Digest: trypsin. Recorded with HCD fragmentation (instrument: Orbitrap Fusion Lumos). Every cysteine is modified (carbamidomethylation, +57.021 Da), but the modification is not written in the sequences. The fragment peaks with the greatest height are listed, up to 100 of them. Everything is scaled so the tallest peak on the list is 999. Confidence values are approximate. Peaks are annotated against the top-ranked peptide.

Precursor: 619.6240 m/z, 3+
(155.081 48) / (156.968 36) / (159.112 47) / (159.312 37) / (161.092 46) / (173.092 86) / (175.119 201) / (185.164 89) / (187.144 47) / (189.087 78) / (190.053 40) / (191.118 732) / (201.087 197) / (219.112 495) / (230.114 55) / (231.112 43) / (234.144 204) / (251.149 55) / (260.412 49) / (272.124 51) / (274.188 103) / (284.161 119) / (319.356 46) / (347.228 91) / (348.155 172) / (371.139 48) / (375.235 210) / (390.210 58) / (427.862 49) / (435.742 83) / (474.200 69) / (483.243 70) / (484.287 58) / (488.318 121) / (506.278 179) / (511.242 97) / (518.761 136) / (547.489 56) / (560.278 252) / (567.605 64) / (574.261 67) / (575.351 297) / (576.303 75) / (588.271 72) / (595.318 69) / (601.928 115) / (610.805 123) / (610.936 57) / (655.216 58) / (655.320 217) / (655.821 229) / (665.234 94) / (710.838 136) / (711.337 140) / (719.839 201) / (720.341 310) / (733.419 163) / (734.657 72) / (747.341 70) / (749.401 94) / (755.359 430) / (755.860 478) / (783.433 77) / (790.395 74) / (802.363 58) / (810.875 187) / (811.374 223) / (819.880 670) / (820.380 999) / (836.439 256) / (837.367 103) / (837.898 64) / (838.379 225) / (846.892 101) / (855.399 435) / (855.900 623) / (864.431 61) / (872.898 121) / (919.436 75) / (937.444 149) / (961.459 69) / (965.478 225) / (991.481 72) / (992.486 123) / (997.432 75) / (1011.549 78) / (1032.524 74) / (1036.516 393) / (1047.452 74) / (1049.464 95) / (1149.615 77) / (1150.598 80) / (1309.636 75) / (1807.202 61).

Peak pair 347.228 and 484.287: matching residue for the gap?
With a residue mass of 137.059, histidine (H) matches the gap of 137.059.

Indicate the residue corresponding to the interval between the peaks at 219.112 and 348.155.
Spacing 129.043 -> glutamate (E), residue mass 129.043.

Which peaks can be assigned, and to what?
  173.092 internal-AE-CO
  191.118 a2
  201.087 internal-AE
  219.112 b2
  234.144 y2
  251.149 internal-HL
  272.124 internal-AEA
  347.228 y3
  348.155 b3
  474.200 internal-AECL
  483.243 y8^2+
  484.287 y4
  518.761 y9^2+
  595.318 y5-NH3
  655.320 y11^2+
  655.821 y11^2+ isotope
  710.838 y12-H2O^2+
  711.337 y12-H2O^2+ isotope
  719.839 y12^2+
  720.341 y12^2+ isotope
  749.401 y6
  755.359 y13^2+
  755.860 y13^2+ isotope
  810.875 y14-H2O^2+
  811.374 y14-NH3^2+
  819.880 y14^2+
  820.380 y14^2+ isotope
  836.439 y7
  855.399 y15^2+
  855.900 y15^2+ isotope
  965.478 y8
  1036.516 y9
  1309.636 y11

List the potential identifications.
{"FAEAECLAESHQHLSK": "near certain, 99%"}

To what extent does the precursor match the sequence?
The m/z should be 619.6247 in theory, so the error is -1.1 ppm.

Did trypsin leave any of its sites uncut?
No, none.